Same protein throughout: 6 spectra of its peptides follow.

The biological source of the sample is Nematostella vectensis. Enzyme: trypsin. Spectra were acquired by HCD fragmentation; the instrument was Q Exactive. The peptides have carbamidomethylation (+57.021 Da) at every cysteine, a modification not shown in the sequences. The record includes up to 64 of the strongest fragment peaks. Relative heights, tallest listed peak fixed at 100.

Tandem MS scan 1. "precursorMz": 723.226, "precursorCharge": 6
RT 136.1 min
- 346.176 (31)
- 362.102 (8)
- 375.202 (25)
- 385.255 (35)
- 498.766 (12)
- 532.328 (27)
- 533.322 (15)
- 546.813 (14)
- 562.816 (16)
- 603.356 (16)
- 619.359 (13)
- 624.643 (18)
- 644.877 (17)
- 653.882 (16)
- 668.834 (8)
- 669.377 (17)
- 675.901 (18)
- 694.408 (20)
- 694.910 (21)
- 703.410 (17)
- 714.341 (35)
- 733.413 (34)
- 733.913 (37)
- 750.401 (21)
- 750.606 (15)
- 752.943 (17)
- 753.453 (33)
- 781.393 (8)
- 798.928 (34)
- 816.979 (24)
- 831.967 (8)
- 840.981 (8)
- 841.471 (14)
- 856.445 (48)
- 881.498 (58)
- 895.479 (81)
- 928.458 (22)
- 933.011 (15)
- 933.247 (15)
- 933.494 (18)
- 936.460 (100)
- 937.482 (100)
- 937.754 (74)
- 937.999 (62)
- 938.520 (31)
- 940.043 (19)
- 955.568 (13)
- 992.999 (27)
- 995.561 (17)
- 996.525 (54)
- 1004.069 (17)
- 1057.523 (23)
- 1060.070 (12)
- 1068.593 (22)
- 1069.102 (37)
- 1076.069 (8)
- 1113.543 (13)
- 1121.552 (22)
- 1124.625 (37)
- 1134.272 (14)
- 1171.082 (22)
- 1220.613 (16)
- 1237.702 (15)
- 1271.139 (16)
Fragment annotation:
m/z 385.255: y3 +PIR
m/z 532.328: y4 +F
m/z 669.377: y5 +H
m/z 895.479: y7 +PE
m/z 996.525: y8 +T
m/z 498.766: y8 2+
m/z 1124.625: y9 +K
m/z 562.816: y9 2+
m/z 1237.702: y10 +L
m/z 619.359: y10 2+
m/z 675.901: y11 2+ +L
m/z 733.413: y12 2+ +D
m/z 798.928: y13 2+ +M
m/z 856.445: y14 2+ +D
m/z 936.460: y15 2+ +C
m/z 624.643: y15 3+
m/z 992.999: y16 2+ +L
m/z 1057.523: y17 2+ +E
m/z 1121.552: y18 2+ +Q
m/z 1171.082: y19 2+ +V
m/z 1220.613: y20 2+ +V
m/z 1271.139: y21 2+ +T
m/z 1134.272: y29 3+
m/z 840.981: b15 2+
m/z 781.393: y6-NH3
m/z 831.967: b15-H2O 2+
m/z 346.176: internal-PFT
m/z 362.102: internal-DMD
m/z 375.202: internal-LFN
m/z 733.913: y12 2+ isotope
Suggested sequence: TLFNIPFTPKVTLAHLTVVQELCDMDLLKTPEHFPIR
ID confidence: almost certain, 99%
Other candidates: none

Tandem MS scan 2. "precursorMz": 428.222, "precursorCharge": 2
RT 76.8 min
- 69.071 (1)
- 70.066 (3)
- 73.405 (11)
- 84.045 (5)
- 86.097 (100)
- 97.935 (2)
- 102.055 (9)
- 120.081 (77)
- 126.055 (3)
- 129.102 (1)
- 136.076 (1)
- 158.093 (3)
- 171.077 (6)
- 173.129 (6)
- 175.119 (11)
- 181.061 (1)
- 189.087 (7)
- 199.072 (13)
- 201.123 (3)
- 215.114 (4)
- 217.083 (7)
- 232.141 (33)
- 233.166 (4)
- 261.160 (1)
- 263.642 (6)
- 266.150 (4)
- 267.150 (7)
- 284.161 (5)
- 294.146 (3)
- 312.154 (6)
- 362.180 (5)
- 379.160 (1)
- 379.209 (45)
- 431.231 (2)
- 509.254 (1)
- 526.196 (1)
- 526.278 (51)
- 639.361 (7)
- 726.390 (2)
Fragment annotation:
m/z 175.119: y1 +R
m/z 232.141: y2 +G
m/z 379.209: y3 +F
m/z 526.278: y4 +F
m/z 263.642: y4 2+
m/z 639.361: y5 +I
m/z 726.390: y6 +S
m/z 217.083: b2 +ES
m/z 158.093: y1-NH3
m/z 215.114: y2-NH3
m/z 362.180: y3-NH3
m/z 509.254: y4-NH3
m/z 199.072: b2-H2O
m/z 312.154: b3-H2O
m/z 102.055: a1
m/z 189.087: a2
m/z 173.129: internal-SI-CO
m/z 201.123: internal-SI
m/z 233.166: internal-IF-CO
m/z 261.160: internal-IF
m/z 84.045: Imm-E-H2O
m/z 86.097: Imm-L/I
m/z 120.081: Imm-F
Suggested sequence: ESIFFGR
ID confidence: almost certain, 99%
Other candidates: none

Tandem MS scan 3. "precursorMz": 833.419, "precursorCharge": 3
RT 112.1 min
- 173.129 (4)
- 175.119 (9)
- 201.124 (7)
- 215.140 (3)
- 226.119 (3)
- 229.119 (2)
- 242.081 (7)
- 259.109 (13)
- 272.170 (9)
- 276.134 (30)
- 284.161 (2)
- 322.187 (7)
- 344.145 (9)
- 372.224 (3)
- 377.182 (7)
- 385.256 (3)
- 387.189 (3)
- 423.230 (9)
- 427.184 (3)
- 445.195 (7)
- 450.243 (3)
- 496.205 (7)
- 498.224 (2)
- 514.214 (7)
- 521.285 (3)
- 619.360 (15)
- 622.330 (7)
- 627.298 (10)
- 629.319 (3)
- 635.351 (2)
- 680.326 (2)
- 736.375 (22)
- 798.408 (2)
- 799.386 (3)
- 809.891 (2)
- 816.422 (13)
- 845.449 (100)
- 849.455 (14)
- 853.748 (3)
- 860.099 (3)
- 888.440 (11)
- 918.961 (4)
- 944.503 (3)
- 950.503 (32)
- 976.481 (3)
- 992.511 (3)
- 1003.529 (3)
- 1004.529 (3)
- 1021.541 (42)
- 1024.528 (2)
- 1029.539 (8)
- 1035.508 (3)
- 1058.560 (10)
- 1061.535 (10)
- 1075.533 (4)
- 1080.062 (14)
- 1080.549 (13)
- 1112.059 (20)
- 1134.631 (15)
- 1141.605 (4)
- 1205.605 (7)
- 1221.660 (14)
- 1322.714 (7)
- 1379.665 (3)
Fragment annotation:
m/z 175.119: y1 +R
m/z 272.170: y2 +P
m/z 385.256: y3 +L
m/z 619.360: y5 +SF
m/z 845.449: y7 +PE
m/z 423.230: y7 2+
m/z 1058.560: y9 +NV
m/z 1205.605: y10 +M(ox)
m/z 918.961: y15 2+
m/z 976.481: y16 2+ +D
m/z 1061.535: y18 2+ +GL
m/z 1112.059: y19 2+ +T
m/z 276.134: b2 +FQ
m/z 377.182: b3 +T
m/z 1141.605: y10-CH4SO
m/z 1029.539: y18-CH4SO 2+
m/z 1080.062: y19-CH4SO 2+
m/z 259.109: b2-NH3
m/z 201.124: internal-LD-CO
m/z 229.119: internal-LD
m/z 387.189: internal-TGLD
Suggested sequence: FQTGLDLEFNKM(ox)NVPESFLPR
ID confidence: almost certain, 99%
Other candidates: none

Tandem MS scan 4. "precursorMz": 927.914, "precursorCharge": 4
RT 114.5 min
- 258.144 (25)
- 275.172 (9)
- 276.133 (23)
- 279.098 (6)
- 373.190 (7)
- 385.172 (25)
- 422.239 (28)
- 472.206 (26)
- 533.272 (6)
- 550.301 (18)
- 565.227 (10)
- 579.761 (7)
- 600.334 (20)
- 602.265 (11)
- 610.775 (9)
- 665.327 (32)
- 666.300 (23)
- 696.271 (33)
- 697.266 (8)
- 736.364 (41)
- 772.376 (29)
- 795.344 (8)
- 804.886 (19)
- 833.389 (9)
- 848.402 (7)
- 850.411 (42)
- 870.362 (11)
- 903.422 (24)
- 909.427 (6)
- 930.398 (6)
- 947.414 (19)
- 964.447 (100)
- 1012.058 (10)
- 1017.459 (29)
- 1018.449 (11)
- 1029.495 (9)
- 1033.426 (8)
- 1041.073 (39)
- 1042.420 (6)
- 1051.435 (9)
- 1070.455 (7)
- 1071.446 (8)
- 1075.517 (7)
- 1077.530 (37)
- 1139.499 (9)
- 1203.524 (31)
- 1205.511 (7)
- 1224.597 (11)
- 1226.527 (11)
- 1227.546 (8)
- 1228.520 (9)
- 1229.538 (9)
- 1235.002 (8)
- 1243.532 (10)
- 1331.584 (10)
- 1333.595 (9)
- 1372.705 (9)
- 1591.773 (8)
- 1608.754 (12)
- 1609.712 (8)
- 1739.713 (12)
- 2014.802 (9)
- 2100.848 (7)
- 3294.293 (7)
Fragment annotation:
m/z 275.172: y2 +QK
m/z 422.239: y3 +F
m/z 550.301: y4 +Q
m/z 665.327: y5 +D
m/z 736.364: y6 +A
m/z 850.411: y7 +N
m/z 964.447: y8 +N
m/z 1077.530: y9 +L
m/z 1224.597: y10 +F
m/z 1608.754: y14
m/z 804.886: y14 2+
m/z 848.402: y15 2+ +S
m/z 600.334: b5
m/z 772.376: b7 +GD
m/z 903.422: b8 +M
m/z 1017.459: b9 +N
m/z 1203.524: b11 +GE
m/z 602.265: b11 2+
m/z 1331.584: b12 +Q
m/z 666.300: b12 2+
m/z 2100.848: b18
m/z 258.144: y2-NH3
m/z 533.272: y4-NH3
m/z 833.389: y7-NH3
m/z 947.414: y8-NH3
m/z 1042.420: b18-NH3 2+
m/z 276.133: internal-FQ
m/z 279.098: internal-YD
m/z 385.172: internal-PTGE
Suggested sequence: LRGLCGDMNGEQYDEFQSPTGEFLNNADQFQK
ID confidence: almost certain, 99%
Other candidates: none

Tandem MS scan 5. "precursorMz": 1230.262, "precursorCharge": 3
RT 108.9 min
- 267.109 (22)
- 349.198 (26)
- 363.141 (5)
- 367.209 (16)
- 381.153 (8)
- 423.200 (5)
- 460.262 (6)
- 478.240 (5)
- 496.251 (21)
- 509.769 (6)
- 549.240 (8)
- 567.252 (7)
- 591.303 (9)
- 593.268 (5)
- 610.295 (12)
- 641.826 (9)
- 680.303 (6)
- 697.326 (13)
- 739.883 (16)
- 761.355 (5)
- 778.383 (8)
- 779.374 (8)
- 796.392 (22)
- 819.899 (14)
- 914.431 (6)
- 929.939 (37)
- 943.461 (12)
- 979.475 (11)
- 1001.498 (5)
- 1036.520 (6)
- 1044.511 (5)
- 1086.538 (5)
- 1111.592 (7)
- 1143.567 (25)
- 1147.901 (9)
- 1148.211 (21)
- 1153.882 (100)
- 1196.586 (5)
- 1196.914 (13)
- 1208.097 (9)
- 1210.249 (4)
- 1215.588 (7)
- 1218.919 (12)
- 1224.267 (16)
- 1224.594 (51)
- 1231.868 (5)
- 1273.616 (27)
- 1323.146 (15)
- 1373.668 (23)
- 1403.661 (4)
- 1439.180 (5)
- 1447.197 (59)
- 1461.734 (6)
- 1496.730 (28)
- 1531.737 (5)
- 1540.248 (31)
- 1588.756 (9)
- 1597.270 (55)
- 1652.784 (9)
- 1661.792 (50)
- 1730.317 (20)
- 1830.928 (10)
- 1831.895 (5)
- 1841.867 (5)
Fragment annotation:
m/z 460.262: y3 +RER
m/z 509.769: y8 2+
m/z 591.303: y9 2+ +Y
m/z 641.826: y10 2+ +T
m/z 739.883: y12 2+ +PV
m/z 819.899: y13 2+ +C
m/z 929.939: y15 2+ +GY
m/z 979.475: y16 2+ +V
m/z 1086.538: y18 2+ +TL
m/z 1273.616: y21 2+ +MEN
m/z 1323.146: y22 2+ +V
m/z 1373.668: y23 2+ +T
m/z 1447.197: y24 2+ +F
m/z 1496.730: y25 2+ +V
m/z 1540.248: y26 2+ +S
m/z 1597.270: y27 2+ +N
m/z 1661.792: y28 2+ +E
m/z 1730.317: y29 2+ +H
m/z 1153.882: y29 3+
m/z 1196.586: y30 3+ +K
m/z 367.209: b3 +TKH
m/z 496.251: b4 +E
m/z 610.295: b5 +N
m/z 697.326: b6 +S
m/z 796.392: b7 +V
m/z 943.461: b8 +F
m/z 1044.511: b9 +T
m/z 1403.661: b12 +VME
m/z 1001.498: y8-NH3
m/z 1461.734: y12-NH3
m/z 1531.737: y26-NH3 2+
m/z 1588.756: y27-NH3 2+
m/z 1652.784: y28-H2O 2+
m/z 349.198: b3-H2O
m/z 478.240: b4-H2O
m/z 593.268: b5-NH3
m/z 680.303: b6-NH3
m/z 778.383: b7-H2O
m/z 779.374: b7-NH3
m/z 1224.267: p-H2O 3+
m/z 1224.594: p-NH3 3+
m/z 267.109: internal-HE
m/z 363.141: internal-HEN-H2O
m/z 381.153: internal-HEN
m/z 1196.914: y30 3+ isotope
Suggested sequence: TKHENSVFTVMENTLVGYCPVTYTTLNERER
ID confidence: almost certain, 99%
Other candidates: none

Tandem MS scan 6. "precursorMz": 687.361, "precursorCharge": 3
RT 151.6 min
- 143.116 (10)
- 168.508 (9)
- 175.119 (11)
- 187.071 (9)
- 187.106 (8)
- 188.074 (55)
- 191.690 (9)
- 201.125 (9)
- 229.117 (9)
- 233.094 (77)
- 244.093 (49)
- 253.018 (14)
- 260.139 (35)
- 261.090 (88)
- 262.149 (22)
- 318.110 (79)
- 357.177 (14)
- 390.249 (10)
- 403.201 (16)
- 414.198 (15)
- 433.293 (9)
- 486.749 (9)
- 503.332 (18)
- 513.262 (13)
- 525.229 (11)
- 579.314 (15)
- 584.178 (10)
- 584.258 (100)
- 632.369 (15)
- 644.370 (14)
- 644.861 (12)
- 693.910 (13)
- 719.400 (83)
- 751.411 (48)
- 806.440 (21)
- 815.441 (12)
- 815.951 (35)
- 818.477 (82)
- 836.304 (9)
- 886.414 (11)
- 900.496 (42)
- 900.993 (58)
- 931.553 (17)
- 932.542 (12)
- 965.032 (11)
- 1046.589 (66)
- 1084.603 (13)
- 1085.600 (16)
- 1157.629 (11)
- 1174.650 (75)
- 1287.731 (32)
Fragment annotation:
m/z 175.119: y1 +R
m/z 262.149: y2 +S
m/z 390.249: y3 +K
m/z 503.332: y4 +I
m/z 632.369: y5 +E
m/z 719.400: y6 +S
m/z 818.477: y7 +V
m/z 931.553: y8 +I
m/z 1046.589: y9 +D
m/z 1174.650: y10 +Q
m/z 1287.731: y11 +I
m/z 644.370: y11 2+
m/z 693.910: y12 2+ +V
m/z 751.411: y13 2+ +D
m/z 815.441: y14 2+ +Q
m/z 900.496: y16 2+ +GL
m/z 965.032: y17 2+ +E
m/z 261.090: b2 +ME
m/z 318.110: b3 +G
m/z 1157.629: y10-NH3
m/z 579.314: y10-NH3 2+
m/z 806.440: y14-H2O 2+
m/z 233.094: a2
m/z 187.071: internal-EG
m/z 187.106: internal-VS
m/z 201.125: internal-DI-CO
m/z 229.117: internal-DI
m/z 244.093: internal-QD
m/z 357.177: internal-LQD
m/z 414.198: internal-GLQD
m/z 900.993: y16 2+ isotope
Suggested sequence: MEGLQDVIQDIVSEIKSR
ID confidence: almost certain, 99%
Other candidates: none

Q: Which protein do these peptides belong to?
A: Vitellogenin (NEMVEDRAFT_v1g205229, A7S177).

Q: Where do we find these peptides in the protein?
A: TKHENSVFTVMENTLVGYCPVTYTTLNERER (217-247), ESIFFGR (272-278), TLFNIPFTPKVTLAHLTVVQELCDMDLLKTPEHFPIR (477-513), FQTGLDLEFNKMNVPESFLPR (724-744), MEGLQDVIQDIVSEIKSR (768-785), LRGLCGDMNGEQYDEFQSPTGEFLNNADQFQK (1451-1482).

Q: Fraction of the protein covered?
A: 146 of 1488 residues, which is 10%.